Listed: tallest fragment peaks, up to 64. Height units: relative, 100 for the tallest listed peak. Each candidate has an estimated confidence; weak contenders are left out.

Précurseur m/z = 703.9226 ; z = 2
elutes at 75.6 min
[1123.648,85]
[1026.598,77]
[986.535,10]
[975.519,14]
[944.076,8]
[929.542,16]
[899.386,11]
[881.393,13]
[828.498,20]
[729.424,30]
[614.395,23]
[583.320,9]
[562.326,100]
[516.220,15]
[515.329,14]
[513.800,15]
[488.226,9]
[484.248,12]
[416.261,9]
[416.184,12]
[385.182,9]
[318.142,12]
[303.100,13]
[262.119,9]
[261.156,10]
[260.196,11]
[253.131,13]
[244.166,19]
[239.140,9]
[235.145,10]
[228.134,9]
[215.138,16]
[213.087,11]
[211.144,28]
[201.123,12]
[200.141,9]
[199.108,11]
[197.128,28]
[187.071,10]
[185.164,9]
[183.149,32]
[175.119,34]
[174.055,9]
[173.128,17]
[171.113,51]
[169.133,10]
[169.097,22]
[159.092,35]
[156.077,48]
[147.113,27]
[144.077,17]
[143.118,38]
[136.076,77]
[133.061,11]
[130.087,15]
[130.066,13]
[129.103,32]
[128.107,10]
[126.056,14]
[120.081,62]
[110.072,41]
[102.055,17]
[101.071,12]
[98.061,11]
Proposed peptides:
1. AVLPPTVDVVALGR (prob. 99%)
Mods: none
Precursor mass error: +1.0 ppm
Backbone bonds with an ion: 10 of 13
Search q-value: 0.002
From protein: NHS-like protein 3 (NHSL3, Q9P206)
Protein positions: 299-312
Taxon: Homo sapiens
Specificity: one end was not made by the enzyme
Stretches of unproven order: A1-V2, A11-G13
Fragment assignments:
- a2, 143.118
- b2, 171.113
- y1, 175.119
- y4, 416.261
- y10++, 513.800
- y5, 515.329
- y11++, 562.326
- y6, 614.395
- y7, 729.424
- y8, 828.498
- y9, 929.542
- y10, 1026.598
- y11, 1123.648

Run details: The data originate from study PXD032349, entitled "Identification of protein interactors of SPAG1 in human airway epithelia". Origin (species): Homo sapiens. Protein cleavage by trypsin. Note that the data were acquired on Q Exactive HF with HCD fragmentation.